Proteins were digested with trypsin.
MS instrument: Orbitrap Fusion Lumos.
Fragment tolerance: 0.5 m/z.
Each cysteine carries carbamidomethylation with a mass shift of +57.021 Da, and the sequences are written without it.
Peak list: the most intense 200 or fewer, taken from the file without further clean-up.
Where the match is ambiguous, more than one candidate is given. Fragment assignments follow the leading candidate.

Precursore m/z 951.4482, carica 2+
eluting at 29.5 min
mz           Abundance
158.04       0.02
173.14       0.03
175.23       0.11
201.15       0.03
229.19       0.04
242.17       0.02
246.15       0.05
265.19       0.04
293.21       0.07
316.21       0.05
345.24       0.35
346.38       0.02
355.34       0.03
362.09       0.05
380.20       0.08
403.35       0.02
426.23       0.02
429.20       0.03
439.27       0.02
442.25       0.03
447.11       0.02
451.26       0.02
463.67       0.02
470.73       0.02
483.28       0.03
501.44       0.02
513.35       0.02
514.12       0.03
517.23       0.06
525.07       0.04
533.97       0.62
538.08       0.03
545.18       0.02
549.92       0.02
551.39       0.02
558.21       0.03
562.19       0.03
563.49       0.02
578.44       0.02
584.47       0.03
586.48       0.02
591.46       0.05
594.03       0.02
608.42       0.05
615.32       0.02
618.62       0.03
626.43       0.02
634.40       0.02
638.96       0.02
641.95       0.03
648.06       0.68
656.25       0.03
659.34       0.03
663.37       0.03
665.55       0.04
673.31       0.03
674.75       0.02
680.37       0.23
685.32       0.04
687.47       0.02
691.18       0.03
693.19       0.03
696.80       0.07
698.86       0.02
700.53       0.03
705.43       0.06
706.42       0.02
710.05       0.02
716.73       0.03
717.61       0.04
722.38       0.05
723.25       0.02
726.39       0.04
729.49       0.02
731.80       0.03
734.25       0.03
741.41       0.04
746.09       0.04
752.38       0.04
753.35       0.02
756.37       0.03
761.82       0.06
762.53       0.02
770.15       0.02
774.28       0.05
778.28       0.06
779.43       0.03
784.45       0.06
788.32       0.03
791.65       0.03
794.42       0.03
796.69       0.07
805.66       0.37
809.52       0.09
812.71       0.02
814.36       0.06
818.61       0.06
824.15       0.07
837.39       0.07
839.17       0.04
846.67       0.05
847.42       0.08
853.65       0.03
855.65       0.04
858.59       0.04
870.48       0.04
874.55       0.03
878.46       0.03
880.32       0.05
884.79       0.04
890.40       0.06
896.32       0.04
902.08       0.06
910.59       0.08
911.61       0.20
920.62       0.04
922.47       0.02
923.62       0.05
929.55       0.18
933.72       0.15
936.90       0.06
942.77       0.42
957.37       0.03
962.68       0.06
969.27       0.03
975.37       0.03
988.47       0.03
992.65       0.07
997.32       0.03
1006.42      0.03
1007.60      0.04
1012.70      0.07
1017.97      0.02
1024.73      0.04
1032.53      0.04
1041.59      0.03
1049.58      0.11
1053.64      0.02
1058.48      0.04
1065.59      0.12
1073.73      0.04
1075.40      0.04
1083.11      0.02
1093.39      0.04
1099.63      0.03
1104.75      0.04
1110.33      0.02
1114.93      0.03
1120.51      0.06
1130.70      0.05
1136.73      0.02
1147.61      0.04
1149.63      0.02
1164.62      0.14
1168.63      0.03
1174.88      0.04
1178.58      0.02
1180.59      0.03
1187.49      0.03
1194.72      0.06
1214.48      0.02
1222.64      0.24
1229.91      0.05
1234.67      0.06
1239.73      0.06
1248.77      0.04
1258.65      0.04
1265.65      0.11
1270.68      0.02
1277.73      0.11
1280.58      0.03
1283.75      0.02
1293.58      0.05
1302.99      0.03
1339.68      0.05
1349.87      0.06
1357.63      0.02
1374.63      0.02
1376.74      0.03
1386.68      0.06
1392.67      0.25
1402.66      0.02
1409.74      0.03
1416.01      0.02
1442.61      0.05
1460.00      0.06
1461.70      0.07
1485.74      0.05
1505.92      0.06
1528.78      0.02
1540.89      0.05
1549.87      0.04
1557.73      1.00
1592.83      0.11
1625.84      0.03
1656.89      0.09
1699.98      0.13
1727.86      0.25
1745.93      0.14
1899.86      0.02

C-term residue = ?
Arginine, written R.

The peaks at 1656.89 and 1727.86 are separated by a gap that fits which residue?
The separation is 70.97, consistent with alanine (A) at residue mass 71.04.

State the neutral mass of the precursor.
Result 1900.882 Da; calc: (m/z − 1.00728) × 2.

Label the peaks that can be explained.
y1 175.23; y2-NH3 229.19; y2 246.15; a2 265.19; b2 293.21; y3 345.24; b3 380.20; y9 2+ 533.97; b5 608.42; y11 2+ 648.06; y6-NH3 663.37; y6 680.37; y14 2+ 805.66; y7 809.52; y8 910.59; p-H2O 2+ 942.77; y9-NH3 1049.58; a9 1065.59; y10-NH3 1164.62; b10 1222.64; y11-NH3 1277.73; y12-NH3 1392.67; y12 1409.74; b13 1557.73; y14-NH3 1592.83; b14 1656.89; b15 1727.86

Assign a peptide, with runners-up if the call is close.
YESIDLDRTEYGDVAR
Probability: 99%

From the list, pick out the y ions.
y1, y2, y3, y6, y7, y8, y9, y11, y12 and y14.

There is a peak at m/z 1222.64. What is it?
m/z 1222.64 is b10: the first 10 residues (YESIDLDRTE), charge 1+.

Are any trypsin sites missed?
1: after R8.